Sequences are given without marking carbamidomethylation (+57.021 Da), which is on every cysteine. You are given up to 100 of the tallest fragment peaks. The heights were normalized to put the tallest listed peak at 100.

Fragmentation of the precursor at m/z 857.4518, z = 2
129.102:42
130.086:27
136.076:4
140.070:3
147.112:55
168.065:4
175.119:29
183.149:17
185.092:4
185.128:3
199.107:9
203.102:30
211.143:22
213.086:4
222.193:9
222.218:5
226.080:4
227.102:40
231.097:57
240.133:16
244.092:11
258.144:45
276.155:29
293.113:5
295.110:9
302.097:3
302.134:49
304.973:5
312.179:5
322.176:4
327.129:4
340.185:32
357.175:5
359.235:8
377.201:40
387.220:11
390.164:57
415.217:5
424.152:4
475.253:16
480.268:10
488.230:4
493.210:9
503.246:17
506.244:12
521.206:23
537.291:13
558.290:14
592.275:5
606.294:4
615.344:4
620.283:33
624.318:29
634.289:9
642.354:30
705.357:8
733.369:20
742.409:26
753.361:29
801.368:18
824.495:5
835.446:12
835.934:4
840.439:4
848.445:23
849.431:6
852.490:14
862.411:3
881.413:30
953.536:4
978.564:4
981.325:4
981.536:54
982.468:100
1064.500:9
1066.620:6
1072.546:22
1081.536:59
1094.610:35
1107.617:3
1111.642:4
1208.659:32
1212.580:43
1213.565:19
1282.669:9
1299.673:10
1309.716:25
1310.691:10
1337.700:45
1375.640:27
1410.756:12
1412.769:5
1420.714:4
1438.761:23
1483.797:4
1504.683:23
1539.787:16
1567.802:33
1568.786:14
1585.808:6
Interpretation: TEAIARPLEINETEK (very high)
Modifications: none; Formula: C73H124N20O27; Theoretical neutral mass: 1712.8945 Da; Matched intensity: 49%; Cleavages seen: 11 of 14; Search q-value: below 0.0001; Source protein: Clusterin-associated protein 1 (Cluap1, Q8R3P7); Protein positions: 169-183; Protein's organism: Mus musculus
Assignments: 129.102 = y_1-H2O, 130.086 = y_1-NH3, 147.112 = y_1, 185.128 = internal AI, 203.102 = a_2, 213.086 = b_2-H2O, 226.080 = internal NE-H2O, 231.097 = b_2, 244.092 = internal NE, 258.144 = y_2-H2O, 276.155 = y_2, 302.134 = b_3, 357.175 = internal EIN, 377.201 = y_3, 387.220 = a_4, 415.217 = b_4, 488.230 = y_4-H2O, 506.244 = y_4, 620.283 = y_5, 642.354 = b_6, 733.369 = y_6, 742.409 = y_13++, 824.495 = a_8, 848.445 = parent-H2O++, 852.490 = b_8, 862.411 = y_7, 953.536 = a_9, 981.536 = b_9, 1066.620 = a_10, 1072.546 = y_9, 1094.610 = b_10, 1208.659 = b_11, 1282.669 = y_11-NH3, 1337.700 = b_12, 1410.756 = a_13, 1412.769 = y_12, 1438.761 = b_13, 1483.797 = y_13, 1539.787 = a_14, 1567.802 = b_14
Probable second peptide in the scan: LPEYMVTQESGPAHR/2 at m/z 857.91, with 175.119 = y_1, 211.143 = b_2, 312.179 = y_2, 340.185 = b_3, 480.268 = y_4, 503.246 = b_4, 537.291 = y_5, 624.318 = y_6, 634.289 = b_5, 753.361 = y_7, 881.413 = y_8, 982.468 = y_9, 1081.536 = y_10, 1212.580 = y_11, 1375.640 = y_12, 1504.683 = y_13

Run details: Species sampled: Mus musculus. Sample details: material: male germ cells; time: round spermatids; fraction: fraction 1. Digest: trypsin. Fragmentation: HCD; instrument: Q Exactive HF.